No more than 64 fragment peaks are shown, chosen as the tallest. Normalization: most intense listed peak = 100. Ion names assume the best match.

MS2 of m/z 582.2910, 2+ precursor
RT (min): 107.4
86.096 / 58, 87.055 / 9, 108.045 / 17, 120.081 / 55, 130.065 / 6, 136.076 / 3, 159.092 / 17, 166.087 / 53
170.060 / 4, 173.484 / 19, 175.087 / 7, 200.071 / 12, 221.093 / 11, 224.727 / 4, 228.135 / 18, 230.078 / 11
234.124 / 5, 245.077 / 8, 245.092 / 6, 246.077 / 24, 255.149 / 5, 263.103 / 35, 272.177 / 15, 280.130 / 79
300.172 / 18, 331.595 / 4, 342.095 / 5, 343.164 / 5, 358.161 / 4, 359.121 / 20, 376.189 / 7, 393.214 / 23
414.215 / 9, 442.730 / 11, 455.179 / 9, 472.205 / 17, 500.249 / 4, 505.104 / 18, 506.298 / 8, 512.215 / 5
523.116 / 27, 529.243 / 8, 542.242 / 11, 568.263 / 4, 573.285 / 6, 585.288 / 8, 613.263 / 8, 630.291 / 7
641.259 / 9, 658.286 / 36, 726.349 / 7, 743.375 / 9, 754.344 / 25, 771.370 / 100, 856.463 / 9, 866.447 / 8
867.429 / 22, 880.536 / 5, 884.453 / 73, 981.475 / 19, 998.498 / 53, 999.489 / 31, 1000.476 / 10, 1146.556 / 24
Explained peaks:
y1	166.087
y2	280.130
y3	393.214
y4	506.298
b2	300.172
b3	414.215
b4	529.243
b5	658.286
b6	771.370
b7	884.453
b8	998.498
y2-17	263.103
y3-17	376.189
b4-17	512.215
b5-17	641.259
b6-17	754.344
b7-18	866.447
b7-17	867.429
b8-17	981.475
a2	272.177
a5	630.291
a6	743.375
a7	856.463
precursor-18^2	573.285
internal LN	228.135
internal ND	230.078
internal DE	245.077
internal LND	343.164
internal DEI	358.161
internal NDE	359.121
internal LNDE	472.205
imm. L/I	86.096
imm. N	87.055
imm. F	120.081
imm. W	159.092
Top candidate: WLNDEIINF
Confidence: 0.99
Competing matches: n/a
PTMs: none
Elemental formula: C55H78N12O16
Monoisotopic mass: 1162.5659 Da
Precursor mass error: +1.4 ppm
Explained intensity: 73%
Bonds covered: 7 of 8
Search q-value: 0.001
Protein: Sentrin-specific protease 1 (SENP1, Q9P0U3)
Residues: 465-473
Protein's organism: Homo sapiens

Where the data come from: Organism: Homo sapiens. Sample details: run type: fraction series; strain: SK-N-MC expressing HLA-A*02:01; material: cells; health: Ewing sarcoma; treatment: untreated; extract: HLA class I peptides (bb7.2 immunoprecipitation); fraction: 8. Measurement was carried out with no protease digestion. Instrument for these spectra: Orbitrap Fusion.